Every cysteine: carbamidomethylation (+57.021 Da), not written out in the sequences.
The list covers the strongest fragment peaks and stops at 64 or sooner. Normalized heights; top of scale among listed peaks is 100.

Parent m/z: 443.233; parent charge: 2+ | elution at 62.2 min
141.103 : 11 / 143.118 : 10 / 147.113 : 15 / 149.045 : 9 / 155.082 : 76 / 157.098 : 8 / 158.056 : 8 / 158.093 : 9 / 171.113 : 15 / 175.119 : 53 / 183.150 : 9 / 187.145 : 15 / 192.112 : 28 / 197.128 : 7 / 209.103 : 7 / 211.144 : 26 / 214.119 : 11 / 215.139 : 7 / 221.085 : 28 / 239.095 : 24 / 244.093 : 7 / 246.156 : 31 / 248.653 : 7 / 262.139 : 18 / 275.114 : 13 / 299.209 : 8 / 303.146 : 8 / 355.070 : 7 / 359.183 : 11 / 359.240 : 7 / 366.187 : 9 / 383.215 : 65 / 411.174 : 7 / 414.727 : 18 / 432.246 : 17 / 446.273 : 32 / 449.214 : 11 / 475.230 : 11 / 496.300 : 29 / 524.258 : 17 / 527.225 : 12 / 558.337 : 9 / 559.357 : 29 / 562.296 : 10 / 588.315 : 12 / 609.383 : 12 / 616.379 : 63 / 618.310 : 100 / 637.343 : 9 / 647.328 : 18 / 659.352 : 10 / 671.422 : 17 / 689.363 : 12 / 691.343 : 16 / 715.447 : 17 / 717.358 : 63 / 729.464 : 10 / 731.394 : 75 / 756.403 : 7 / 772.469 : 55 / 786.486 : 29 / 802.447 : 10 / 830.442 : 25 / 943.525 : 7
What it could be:
  GPLGEGLDK (very likely, 90%)
PTMs: none | Chemical formula: C38H64N10O14 | From protein: Chlorophyll a-b binding protein, chloroplastic (LhcII-4, Q93VE0) | Residues: 171-179 | Specificity: one end was not made by the enzyme
Peak labels:
- 618.310: y6
- 155.082: b2
- 731.394: y7
- 414.727: y8 2+
- 262.139: y2
- 432.246: y4
- 147.113: y1
- 244.093: int GEG

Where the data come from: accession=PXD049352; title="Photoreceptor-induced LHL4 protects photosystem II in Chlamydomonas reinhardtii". Species of origin: Chlamydomonas reinhardtii. The proteins had been digested by trypsin. Instrument for these spectra: Orbitrap Exploris 480.